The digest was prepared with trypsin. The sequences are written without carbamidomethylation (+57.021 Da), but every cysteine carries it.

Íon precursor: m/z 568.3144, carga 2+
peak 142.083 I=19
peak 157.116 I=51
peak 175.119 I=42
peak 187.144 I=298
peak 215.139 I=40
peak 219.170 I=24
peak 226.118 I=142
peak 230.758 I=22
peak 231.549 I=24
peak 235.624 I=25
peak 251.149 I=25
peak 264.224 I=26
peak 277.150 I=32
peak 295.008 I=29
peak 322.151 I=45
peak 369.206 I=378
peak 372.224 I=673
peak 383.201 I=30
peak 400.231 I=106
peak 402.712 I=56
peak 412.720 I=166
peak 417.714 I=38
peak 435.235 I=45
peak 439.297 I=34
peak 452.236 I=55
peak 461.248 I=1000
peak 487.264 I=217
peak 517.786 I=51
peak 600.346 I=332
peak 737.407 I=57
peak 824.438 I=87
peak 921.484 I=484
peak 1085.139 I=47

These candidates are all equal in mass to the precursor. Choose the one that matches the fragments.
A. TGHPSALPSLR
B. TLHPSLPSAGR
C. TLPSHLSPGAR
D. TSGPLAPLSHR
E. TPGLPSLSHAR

Answer: C, TLPSHLSPGAR. A count of matched b and y ions gives 3 for A, 7 for B, 12 for C, 4 for D and 3 for E.

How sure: near certain, 99%
Annotated peaks: 175.119 [y1], 187.144 [a2], 215.139 [b2], 226.118 [int(PGA)], 235.624 [y5-NH3²⁺], 251.149 [int(HL)], 322.151 [int(PSH)], 369.206 [y7²⁺], 383.201 [y4-NH3], 400.231 [y4], 412.720 [y8²⁺], 435.235 [int(LPSH)], 461.248 [y9²⁺], 487.264 [y5], 517.786 [y10²⁺], 600.346 [y6], 737.407 [y7], 824.438 [y8], 921.484 [y9]